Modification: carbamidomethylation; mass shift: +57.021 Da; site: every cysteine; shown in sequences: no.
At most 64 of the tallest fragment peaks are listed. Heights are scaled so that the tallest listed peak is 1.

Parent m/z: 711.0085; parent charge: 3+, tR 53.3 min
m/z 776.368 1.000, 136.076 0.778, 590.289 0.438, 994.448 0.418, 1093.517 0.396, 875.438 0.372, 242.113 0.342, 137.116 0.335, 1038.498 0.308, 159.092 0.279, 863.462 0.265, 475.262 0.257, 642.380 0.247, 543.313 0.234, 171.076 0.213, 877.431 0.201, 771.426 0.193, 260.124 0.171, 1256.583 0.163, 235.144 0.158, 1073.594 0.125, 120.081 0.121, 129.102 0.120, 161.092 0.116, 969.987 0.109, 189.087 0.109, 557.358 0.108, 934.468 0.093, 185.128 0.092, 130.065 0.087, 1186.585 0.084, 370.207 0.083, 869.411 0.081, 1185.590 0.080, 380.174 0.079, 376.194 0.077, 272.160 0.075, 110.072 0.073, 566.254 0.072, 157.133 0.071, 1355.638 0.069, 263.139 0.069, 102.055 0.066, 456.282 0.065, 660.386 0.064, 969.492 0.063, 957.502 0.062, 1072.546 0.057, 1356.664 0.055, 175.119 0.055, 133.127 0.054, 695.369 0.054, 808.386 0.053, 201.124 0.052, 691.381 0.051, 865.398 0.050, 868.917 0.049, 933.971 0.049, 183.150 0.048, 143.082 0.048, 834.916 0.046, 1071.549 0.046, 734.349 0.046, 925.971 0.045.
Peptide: KVYASSGDGEVYVWDVNSR
Est. probability: 99%
Runners-up: none
Modified residues: none
Formula: C94H139N25O32
Monoisotopic mass: 2130.0018 Da
Error: +0.9 ppm
Intensity explained: 52%
From protein: U3 small nucleolar RNA-associated protein 18 homolog (UTP18, Q9Y5J1)
Residues: 396-414
Species: Homo sapiens
Observed mass: 2130.004 Da
Peak assignments:
mz,ion
102.055,immonium E
136.076,immonium Y
159.092,immonium W
175.119,y1
235.144,int(VY-28)
263.139,int(VY)
376.194,y3
380.174,y6-17^2
475.262,y4
590.289,y5
776.368,y6
808.386,b8
865.398,b9
869.411,b16-18^2
875.438,y7
994.448,b10
1038.498,y8
1093.517,b11
1256.583,b12
1355.638,b13

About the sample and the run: The sample analysed here came from Homo sapiens. Digestion was done with trypsin. The fragments were produced by HCD.